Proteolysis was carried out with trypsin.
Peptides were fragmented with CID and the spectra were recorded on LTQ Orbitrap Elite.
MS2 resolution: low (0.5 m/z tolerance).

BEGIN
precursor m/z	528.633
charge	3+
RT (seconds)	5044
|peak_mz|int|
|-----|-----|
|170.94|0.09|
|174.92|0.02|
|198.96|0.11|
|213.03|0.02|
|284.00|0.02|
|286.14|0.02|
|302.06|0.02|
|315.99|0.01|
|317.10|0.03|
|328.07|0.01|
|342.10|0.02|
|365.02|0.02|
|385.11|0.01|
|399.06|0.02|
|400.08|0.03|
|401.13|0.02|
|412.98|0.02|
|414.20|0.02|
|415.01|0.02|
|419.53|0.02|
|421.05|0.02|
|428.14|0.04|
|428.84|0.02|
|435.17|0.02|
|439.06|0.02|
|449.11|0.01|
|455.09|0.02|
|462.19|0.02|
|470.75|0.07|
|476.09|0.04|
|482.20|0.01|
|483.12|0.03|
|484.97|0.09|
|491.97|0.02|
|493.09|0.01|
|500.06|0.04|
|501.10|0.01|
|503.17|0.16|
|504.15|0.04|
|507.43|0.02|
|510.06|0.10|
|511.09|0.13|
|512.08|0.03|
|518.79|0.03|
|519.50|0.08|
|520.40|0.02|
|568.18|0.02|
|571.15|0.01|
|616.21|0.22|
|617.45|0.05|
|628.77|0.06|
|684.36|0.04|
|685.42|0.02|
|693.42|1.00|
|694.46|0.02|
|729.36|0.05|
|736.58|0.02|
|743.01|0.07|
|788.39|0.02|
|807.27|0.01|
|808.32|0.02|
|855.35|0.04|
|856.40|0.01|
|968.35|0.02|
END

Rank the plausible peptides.
  VVEDRANALLADGLK (prob. 99%)

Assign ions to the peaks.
[(170.94, "a2"), (198.96, "b2"), (317.10, "y3"), (414.20, "y4-H2O"), (428.14, "b8^2"), (484.97, "b9^2 or y10-NH3^2"), (503.17, "y5"), (504.15, "y5+i"), (616.21, "y6"), (628.77, "y12^2"), (693.42, "y13^2"), (729.36, "y7"), (743.01, "y14^2"), (855.35, "b8"), (856.40, "b8+i"), (968.35, "b9")]